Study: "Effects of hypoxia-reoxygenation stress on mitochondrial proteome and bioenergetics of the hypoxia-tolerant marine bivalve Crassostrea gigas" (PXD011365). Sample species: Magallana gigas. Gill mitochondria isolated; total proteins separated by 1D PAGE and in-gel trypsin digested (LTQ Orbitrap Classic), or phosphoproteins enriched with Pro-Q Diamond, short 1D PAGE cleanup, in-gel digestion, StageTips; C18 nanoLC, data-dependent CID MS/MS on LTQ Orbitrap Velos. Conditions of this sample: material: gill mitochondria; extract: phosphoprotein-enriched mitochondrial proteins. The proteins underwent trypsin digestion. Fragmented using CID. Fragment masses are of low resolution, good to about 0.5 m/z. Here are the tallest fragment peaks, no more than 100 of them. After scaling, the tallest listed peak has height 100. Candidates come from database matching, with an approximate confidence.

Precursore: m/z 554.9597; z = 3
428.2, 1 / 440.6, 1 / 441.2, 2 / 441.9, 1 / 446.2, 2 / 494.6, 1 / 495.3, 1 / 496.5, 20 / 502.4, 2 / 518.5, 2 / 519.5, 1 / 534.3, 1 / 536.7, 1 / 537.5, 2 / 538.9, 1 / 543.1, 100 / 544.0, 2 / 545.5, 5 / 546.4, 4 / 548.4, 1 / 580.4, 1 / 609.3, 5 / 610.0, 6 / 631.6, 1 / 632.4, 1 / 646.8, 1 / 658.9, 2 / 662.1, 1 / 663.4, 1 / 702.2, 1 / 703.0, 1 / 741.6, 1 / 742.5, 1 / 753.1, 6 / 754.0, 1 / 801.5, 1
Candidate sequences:
#1 ASTSVPEREPISVYK, good, 95%
Mods: none
Precursor mass error: -3.1 ppm
Explained intensity: 58%
Bond coverage: 2 of 14
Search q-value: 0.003
Precursor neutral mass: 1661.857 Da
Residues whose order the peaks leave open: A1-S2, T3-P6, E7-K15
Peak identities: b(6) 543.1; b(6)+i 544.0; y(13)²⁺ 753.1